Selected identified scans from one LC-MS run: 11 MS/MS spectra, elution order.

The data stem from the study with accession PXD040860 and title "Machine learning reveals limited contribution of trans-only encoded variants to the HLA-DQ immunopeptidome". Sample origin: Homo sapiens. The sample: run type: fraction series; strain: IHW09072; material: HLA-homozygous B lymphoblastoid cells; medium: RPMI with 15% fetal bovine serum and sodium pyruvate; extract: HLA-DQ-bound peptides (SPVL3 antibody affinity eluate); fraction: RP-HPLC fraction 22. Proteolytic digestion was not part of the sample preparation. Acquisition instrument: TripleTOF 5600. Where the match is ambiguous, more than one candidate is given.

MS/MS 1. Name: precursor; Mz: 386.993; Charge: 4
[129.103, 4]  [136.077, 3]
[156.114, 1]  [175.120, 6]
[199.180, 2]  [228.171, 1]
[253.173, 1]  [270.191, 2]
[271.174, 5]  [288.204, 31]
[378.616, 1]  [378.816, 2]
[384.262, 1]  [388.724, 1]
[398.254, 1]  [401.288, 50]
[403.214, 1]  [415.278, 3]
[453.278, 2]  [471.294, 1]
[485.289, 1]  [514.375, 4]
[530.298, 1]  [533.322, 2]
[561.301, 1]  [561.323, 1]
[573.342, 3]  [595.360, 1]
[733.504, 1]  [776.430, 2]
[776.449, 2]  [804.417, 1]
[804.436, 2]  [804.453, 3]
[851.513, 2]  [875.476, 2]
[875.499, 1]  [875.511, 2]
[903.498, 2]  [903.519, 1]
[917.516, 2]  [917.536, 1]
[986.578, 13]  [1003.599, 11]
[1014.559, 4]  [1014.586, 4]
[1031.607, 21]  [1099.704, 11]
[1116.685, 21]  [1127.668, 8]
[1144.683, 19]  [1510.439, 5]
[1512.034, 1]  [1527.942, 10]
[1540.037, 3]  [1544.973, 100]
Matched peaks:
y1	175.12
y2	288.20
y3	401.29
y4	514.38
y9^2	595.36
b2	228.17
b4	471.29
b8	1031.61
b9	1144.68
y2-18	270.19
y2-17	271.17
y3-17	384.26
b4-18	453.28
b7-17	851.51
b8-17	1014.59
b9-17	1127.67
a9	1116.69
precursor	1544.97
int LRQ	398.25
imm. Y	136.08
Proposed peptide: KVKDLRQYLILR
Chance of being right: 99%
Monoisotopic mass: 1543.9562 Da; Protein match: E3 ubiquitin-protein ligase RNF34 (RNF34, Q969K3); Species: Homo sapiens

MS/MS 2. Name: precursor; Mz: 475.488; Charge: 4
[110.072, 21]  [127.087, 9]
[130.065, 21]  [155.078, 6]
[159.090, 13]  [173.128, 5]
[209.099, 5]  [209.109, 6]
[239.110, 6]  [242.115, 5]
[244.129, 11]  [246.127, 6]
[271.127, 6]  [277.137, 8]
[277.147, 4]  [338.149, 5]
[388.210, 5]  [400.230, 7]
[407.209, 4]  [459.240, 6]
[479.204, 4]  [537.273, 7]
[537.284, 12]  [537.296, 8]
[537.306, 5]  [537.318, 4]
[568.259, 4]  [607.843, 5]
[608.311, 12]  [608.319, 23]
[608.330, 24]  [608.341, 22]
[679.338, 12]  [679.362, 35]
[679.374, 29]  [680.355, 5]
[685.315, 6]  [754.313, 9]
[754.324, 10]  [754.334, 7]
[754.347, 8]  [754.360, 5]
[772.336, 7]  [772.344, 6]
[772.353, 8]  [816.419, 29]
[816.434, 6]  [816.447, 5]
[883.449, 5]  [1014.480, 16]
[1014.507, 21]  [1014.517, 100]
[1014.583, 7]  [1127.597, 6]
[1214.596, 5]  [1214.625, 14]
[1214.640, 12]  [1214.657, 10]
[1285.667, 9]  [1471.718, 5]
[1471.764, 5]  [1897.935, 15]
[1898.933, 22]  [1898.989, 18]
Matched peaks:
y2	244.13
y3	400.23
y4	537.28
y5	608.33
y6	679.36
y7	816.42
y8^2	459.24
y9	1014.52
y10	1127.60
y11	1214.64
y12	1285.67
y13	1471.76
b3	242.12
b6	685.32
b7	772.34
b7-18	754.33
a2	127.09
precursor	1898.93
imm. H	110.07
imm. W	159.09
Proposed peptide: GPSWWASLPTHAAHRPQ
Chance of being right: 99%
Monoisotopic mass: 1897.9336 Da; Protein match: Transmembrane protein PVRIG (PVRIG, Q6DKI7); Species: Homo sapiens

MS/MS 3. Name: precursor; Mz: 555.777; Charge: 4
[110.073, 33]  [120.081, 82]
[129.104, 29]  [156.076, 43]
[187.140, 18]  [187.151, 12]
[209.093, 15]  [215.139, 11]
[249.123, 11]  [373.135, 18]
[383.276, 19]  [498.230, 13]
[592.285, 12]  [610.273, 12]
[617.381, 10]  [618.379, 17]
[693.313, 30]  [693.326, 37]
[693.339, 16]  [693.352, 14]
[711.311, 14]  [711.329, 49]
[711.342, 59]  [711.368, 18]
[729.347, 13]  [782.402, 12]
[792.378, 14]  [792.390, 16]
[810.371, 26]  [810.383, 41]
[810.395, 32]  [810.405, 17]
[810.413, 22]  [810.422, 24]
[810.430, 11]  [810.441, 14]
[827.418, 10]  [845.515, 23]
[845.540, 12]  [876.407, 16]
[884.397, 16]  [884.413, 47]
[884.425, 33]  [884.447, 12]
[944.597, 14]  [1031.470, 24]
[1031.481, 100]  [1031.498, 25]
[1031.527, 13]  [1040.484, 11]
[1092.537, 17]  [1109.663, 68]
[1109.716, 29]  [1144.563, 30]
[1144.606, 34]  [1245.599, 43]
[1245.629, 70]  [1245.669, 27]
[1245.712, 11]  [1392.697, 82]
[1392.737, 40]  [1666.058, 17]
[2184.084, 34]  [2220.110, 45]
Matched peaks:
y1	156.08
y4	498.23
y8	884.43
y9	1031.50
y10	1144.56
y11	1245.63
y12	1392.70
b7	729.35
y7-17	810.37
b2-18	209.09
b6-18	610.27
b7-18	711.33
b8-18	810.40
precursor	2220.11
imm. H	110.07
imm. F	120.08
Proposed peptide: EPGEKSTVFTIFGSNKENVH
Chance of being right: 90%
Monoisotopic mass: 2219.0859 Da; Protein match: Sortilin-related receptor (SORL1, Q92673); Species: Homo sapiens

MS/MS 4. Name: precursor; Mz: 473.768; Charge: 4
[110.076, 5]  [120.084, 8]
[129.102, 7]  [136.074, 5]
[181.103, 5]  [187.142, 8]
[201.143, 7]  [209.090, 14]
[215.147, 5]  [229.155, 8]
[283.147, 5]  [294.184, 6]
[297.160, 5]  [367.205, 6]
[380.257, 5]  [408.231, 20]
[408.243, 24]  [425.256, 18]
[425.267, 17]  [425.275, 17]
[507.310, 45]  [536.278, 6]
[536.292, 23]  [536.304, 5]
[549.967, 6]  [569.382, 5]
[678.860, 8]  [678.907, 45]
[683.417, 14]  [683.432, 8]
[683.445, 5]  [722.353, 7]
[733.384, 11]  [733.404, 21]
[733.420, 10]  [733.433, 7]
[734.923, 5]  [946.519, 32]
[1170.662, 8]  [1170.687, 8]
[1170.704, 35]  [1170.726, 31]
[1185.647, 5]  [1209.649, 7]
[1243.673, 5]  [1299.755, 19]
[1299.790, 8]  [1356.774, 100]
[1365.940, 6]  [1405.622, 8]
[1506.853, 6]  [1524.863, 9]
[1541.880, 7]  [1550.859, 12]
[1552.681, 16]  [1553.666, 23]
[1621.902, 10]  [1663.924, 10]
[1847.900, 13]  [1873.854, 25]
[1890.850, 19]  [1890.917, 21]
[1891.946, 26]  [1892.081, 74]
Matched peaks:
y2	229.16
y5	569.38
y6	683.42
y10	1170.70
y11	1299.76
y12	1356.77
y14	1541.88
b4	408.23
b5	536.29
b6^2	297.16
b7	722.35
b11	1209.65
b14	1550.86
b15	1663.92
y15-17	1621.90
Proposed peptide: RPPGQGEFRALNARLPL
Chance of being right: 99%
Monoisotopic mass: 1891.0540 Da; Protein match: Interleukin-2 receptor subunit beta (IL2RB, P14784); Species: Homo sapiens

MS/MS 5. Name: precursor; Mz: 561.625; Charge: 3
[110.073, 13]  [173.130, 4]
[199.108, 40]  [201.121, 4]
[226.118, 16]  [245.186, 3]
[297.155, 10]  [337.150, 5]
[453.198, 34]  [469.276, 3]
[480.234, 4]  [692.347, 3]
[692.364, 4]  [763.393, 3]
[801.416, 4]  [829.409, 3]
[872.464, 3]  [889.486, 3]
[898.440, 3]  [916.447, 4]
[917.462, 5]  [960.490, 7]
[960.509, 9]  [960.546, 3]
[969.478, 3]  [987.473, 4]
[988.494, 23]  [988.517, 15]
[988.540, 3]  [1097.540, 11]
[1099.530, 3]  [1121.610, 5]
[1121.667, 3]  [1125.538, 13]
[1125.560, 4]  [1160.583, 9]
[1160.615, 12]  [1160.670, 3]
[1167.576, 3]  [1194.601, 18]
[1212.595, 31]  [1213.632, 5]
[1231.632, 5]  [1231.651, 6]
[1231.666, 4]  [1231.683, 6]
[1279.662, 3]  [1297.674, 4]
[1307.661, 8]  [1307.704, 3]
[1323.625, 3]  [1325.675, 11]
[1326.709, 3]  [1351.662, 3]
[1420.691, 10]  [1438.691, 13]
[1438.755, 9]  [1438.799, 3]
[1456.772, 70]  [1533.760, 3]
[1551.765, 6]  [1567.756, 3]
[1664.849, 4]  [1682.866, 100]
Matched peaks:
y2	245.19
y4	469.28
y10	1160.62
y11	1231.65
y13	1456.77
b12	1351.66
b13	1438.69
b14	1551.77
y8-18	988.54
y11-18	1213.63
y13-18	1438.76
b10-18	1125.54
b13-18	1420.69
b14-18	1533.76
a2	199.11
precursor	1682.87
int APG	226.12
int PQA	297.16
int PGRYFA	692.35
imm. H	110.07
Proposed peptide: PEPQAPGRYFAHSIL
Chance of being right: 95%
Monoisotopic mass: 1681.8576 Da

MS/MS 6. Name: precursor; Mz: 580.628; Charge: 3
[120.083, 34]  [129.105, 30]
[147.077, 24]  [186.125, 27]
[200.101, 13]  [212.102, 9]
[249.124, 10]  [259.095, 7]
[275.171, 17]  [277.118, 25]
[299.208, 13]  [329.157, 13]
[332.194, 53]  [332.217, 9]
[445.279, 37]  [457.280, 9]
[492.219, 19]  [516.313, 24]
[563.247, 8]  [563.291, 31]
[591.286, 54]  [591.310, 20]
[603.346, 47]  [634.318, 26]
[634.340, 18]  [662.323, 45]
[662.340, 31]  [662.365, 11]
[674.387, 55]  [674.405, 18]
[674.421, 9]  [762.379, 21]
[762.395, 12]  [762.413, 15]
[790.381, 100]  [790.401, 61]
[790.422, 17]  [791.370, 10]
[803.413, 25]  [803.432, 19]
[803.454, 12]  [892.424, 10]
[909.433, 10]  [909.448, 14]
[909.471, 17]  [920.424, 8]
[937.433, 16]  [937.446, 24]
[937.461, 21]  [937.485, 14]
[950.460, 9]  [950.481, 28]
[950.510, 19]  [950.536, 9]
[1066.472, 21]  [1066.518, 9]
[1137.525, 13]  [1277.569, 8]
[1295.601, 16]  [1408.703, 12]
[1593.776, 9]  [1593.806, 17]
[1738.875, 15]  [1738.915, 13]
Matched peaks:
y1	147.08
y2	275.17
y3	332.19
y4	445.28
y5	516.31
y6	603.35
y7	674.39
y8	803.43
y9	950.48
b3	329.16
b4	492.22
b5	591.29
b6	662.32
b7	790.38
b8	937.45
b10	1137.53
b12	1295.60
b13	1408.70
b15	1593.81
b8-17	920.42
b12-18	1277.57
a5	563.29
int GK	186.13
int AQ	200.10
int FE-28	249.12
int FE	277.12
int LGK	299.21
imm. F	120.08
Proposed peptide: GRDYVAQFEASALGKQ
Chance of being right: 99%
Monoisotopic mass: 1738.8638 Da; Protein match: Apolipoprotein A-I (APOA1, P15497); Species: Bos taurus

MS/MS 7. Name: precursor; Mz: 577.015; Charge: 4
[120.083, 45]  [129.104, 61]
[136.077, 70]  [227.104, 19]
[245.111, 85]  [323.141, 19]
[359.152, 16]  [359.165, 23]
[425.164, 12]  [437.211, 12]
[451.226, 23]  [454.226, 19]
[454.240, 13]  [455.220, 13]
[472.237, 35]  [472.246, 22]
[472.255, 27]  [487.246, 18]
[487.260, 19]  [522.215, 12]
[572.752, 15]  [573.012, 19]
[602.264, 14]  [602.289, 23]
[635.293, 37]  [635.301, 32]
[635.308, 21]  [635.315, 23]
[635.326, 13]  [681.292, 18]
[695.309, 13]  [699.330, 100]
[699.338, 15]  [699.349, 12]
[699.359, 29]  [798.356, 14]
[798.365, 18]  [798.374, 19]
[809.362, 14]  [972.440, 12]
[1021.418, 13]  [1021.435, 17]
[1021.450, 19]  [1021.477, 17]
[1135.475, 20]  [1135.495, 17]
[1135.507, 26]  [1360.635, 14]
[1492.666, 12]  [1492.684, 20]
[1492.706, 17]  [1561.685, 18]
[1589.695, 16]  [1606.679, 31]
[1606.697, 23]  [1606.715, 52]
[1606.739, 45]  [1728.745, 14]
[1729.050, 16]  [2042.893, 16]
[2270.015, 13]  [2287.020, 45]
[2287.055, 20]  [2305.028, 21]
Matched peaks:
y2	245.11
y4	487.25
y6	699.33
b3	359.15
b4	472.24
b5	635.30
b6	798.37
b11	1492.67
b12	1606.72
y2-18	227.10
b4-18	454.23
b4-17	455.22
b12-17	1589.70
b16-18	2042.89
precursor-17^4	572.75
precursor	2305.03
imm. F	120.08
imm. Y	136.08
Proposed peptide: DDKIYYFFREDNPDKNPE
Chance of being right: 99%
Monoisotopic mass: 2304.0335 Da; Protein match: Semaphorin-7A (SEMA7A, O75326); Species: Homo sapiens

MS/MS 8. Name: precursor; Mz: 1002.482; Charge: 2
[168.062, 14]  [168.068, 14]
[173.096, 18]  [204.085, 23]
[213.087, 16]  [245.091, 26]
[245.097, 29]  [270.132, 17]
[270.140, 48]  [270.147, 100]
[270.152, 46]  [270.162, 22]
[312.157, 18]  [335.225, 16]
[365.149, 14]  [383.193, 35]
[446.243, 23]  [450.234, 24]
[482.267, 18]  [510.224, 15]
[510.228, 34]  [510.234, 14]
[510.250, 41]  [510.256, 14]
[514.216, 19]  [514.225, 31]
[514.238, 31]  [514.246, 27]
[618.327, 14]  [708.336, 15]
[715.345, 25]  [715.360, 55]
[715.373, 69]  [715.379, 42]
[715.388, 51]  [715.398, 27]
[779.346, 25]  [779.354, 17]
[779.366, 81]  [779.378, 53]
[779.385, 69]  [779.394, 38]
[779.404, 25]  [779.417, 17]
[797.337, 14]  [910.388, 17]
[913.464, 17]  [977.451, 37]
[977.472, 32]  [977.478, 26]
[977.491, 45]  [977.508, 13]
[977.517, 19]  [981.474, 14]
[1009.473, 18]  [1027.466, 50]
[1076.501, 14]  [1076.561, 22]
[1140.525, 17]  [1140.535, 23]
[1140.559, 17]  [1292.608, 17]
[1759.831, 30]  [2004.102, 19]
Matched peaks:
y3	270.15
y5	514.24
y8	779.38
y10	977.48
y11	1140.54
b9	1027.47
y5-64	450.23
y7-64	618.33
y8-64	715.38
b2-18	213.09
b3-18	312.16
b4-18	383.19
b5-18	482.27
b9-18	1009.47
int NSY	365.15
Proposed peptide: ETVAVNSYYPTPPAPM(+15.99)PGP
Chance of being right: 90%
Monoisotopic mass: 2002.9346 Da; Protein match: Lipopolysaccharide-induced tumor necrosis factor-alpha factor (LITAF, Q99732); Species: Homo sapiens

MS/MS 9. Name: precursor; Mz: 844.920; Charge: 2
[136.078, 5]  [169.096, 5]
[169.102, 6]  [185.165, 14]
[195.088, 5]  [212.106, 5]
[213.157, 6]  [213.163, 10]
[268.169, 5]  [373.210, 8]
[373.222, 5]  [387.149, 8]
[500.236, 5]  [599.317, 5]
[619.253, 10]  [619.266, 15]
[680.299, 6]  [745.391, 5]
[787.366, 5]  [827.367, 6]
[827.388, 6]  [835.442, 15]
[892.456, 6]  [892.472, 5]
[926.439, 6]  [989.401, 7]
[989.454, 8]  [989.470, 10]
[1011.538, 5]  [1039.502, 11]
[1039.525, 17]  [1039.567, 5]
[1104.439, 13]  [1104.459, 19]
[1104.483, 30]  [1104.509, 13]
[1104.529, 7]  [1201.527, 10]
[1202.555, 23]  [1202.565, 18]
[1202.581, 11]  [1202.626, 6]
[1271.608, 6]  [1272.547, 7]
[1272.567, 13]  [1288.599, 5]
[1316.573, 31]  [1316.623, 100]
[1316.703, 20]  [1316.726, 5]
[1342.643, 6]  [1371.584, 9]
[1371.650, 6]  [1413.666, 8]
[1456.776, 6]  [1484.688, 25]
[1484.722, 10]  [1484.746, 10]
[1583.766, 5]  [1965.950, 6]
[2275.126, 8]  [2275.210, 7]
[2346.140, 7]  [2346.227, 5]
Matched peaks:
y4	373.21
b2	213.16
b5	500.24
b8	835.44
b9	892.46
b10	1039.53
b11	1202.58
b12	1316.62
b13	1413.67
b14	1484.72
b15	1583.77
a2	185.17
int VDGD	387.15
imm. Y	136.08
Proposed peptide: IVDGDVVHGFYNPAVS
Chance of being right: 99%
Monoisotopic mass: 1687.8206 Da; Protein match: Calcium-transporting ATPase type 2C member 1 (ATP2C1, P98194); Species: Homo sapiens

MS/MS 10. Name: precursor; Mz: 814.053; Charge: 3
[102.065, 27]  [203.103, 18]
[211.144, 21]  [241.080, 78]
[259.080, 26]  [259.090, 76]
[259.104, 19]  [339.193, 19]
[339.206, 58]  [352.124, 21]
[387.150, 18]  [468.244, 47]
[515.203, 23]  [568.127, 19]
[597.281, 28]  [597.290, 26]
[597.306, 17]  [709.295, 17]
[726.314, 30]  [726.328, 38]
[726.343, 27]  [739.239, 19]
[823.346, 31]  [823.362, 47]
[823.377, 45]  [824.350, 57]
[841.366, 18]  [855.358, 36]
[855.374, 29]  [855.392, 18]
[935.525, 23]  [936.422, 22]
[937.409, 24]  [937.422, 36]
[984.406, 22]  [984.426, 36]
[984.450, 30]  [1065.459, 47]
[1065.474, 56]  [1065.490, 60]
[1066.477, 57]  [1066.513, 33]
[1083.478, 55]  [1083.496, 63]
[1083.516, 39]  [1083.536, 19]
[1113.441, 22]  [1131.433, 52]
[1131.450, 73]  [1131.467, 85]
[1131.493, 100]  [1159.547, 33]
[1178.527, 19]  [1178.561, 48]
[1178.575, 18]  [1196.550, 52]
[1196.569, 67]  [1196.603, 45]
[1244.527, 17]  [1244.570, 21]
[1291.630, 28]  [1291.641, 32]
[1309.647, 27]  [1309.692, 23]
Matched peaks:
y9	1131.47
y10	1244.57
b5	597.31
b6	726.34
b7	841.37
b9	1083.50
b10	1196.57
b11	1309.65
y2-18	259.09
y9-18	1113.44
b7-18	823.36
b7-17	824.35
b8-17	937.42
b9-18	1065.49
b9-17	1066.48
b10-18	1178.58
b11-18	1291.64
int QEE	387.15
int PIQE	468.24
int PIQEE	597.29
int PIQEEE	726.33
Proposed peptide: QPKNEEDIEIIPIQEEEEEE
Chance of being right: 90%
Monoisotopic mass: 2439.1177 Da; Protein match: B-lymphocyte antigen CD20 (MS4A1, P11836); Species: Homo sapiens

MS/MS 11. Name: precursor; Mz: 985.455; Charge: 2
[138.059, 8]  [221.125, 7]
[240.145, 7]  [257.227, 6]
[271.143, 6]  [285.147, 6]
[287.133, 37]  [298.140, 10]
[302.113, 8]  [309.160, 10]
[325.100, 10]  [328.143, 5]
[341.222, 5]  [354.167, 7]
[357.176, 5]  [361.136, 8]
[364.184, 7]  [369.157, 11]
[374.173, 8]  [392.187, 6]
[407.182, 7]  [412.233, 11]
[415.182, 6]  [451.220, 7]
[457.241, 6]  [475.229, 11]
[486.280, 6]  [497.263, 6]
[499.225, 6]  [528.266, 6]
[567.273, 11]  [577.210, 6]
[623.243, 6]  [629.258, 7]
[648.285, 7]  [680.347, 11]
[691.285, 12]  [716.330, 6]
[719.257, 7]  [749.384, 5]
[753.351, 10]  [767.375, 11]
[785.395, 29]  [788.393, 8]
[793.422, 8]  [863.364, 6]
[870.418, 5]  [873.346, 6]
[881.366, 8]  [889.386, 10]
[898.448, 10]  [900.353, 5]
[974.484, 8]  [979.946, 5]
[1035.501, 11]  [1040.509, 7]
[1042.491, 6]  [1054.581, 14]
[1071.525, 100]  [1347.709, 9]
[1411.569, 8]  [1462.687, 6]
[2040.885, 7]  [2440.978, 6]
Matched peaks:
y3	287.13
y4	374.17
y8	788.39
y9	974.48
y10	1071.53
y13	1462.69
b4	361.14
b6	623.24
b8-18	881.37
int PWK	412.23
Proposed peptide: DGSTFDYIPWKGQTSPGN
Chance of being right: 90%
Monoisotopic mass: 1968.8854 Da; Protein match: Lymphocyte antigen 75 (LY75, O60449); Species: Homo sapiens